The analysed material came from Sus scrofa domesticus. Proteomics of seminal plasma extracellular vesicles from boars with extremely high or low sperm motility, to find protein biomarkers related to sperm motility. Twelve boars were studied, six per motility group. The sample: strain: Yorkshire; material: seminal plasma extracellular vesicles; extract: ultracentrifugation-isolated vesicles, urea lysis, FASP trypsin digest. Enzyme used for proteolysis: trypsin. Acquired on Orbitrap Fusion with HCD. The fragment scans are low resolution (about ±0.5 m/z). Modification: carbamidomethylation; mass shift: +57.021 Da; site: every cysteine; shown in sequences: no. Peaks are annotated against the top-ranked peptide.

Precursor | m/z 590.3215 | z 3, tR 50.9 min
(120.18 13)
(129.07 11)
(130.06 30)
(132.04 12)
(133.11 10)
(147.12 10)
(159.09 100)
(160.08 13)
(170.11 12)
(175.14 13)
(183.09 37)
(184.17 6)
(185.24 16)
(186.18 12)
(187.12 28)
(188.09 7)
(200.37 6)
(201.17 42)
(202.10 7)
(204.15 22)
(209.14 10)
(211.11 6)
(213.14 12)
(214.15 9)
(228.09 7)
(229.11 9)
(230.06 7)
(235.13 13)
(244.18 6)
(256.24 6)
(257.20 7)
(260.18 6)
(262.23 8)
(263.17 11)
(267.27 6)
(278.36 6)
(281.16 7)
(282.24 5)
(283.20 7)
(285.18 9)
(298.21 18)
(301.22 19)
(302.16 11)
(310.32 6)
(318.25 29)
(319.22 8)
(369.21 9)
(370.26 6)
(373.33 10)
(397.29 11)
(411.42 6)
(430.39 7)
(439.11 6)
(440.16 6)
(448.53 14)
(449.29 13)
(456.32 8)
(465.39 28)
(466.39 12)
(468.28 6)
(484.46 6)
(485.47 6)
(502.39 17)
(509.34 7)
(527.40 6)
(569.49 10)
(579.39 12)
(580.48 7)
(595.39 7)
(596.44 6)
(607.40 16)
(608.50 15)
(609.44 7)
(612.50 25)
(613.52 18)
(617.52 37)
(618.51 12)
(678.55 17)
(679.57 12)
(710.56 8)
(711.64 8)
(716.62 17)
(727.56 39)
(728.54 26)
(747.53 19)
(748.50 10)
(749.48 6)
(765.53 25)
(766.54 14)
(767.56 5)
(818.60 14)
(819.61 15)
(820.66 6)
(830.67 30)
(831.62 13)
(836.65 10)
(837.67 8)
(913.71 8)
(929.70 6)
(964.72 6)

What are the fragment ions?
175.14 = y_1+ | 185.24 = a_2+ | 213.14 = b_2+ | 373.33 = y_3+ | 465.39 = y_8++ | 484.46 = y_4-H2O+ | 502.39 = y_4+ | 569.49 = b_5+ | 617.52 = y_5+ | 618.51 = y_5+ isotope | 716.62 = y_6+ | 830.67 = y_7+ | 831.62 = y_7+ isotope | 929.70 = y_8+

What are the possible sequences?
VLLNEPSSVNVDEVVR
Probability: 99%

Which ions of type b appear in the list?
b2 and b5.

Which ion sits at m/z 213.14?
For m/z 213.14, the assignment is b_2+: the first 2 residues (VL), charge 1+.